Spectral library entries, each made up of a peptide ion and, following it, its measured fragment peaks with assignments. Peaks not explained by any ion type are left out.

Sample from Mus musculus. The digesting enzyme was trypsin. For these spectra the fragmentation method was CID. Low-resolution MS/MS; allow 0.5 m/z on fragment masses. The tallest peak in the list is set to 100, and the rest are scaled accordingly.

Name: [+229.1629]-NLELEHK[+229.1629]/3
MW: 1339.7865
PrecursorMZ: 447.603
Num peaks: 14
257.17 66 y2++
321.74 8 y3++
376.16 100 y1
377.05 9 y1 13C
378.19 26 y4++
429.23 35 a2
441.57 63 precursor-H2O+++
442.92 33 y5++
483.21 30 b6++
513.18 42 y2
586.13 54 b3
587.13 12 b3 13C
699.28 28 b4
828.23 30 b5
Probability: 0.95